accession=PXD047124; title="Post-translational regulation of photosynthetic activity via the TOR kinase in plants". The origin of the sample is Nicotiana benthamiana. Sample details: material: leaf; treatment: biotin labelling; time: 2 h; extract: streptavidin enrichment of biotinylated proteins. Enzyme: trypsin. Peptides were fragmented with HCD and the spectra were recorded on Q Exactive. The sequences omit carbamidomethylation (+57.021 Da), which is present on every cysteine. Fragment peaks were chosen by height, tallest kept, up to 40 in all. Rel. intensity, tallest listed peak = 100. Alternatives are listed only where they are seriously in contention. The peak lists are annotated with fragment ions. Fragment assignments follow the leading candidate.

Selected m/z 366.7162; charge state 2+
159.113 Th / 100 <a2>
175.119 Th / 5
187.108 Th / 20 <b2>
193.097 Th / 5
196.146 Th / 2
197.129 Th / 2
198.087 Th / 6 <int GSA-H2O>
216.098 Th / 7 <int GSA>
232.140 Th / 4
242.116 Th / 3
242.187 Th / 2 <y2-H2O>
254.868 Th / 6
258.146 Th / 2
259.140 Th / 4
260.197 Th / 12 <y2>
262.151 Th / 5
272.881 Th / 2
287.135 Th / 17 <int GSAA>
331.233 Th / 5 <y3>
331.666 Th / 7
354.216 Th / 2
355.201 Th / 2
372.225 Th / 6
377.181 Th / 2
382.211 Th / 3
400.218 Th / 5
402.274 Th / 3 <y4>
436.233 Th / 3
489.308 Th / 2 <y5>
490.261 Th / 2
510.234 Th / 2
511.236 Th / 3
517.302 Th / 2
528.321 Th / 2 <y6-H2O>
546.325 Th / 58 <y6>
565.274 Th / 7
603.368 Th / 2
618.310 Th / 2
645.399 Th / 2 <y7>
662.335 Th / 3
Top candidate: SVGSAALK
Certainty: near certain
Modified residues: none; Elemental formula: C31H57N9O11; Precursor mass error: +0.1 ppm; Intensity explained: 72%; Bonds covered: 6 of 7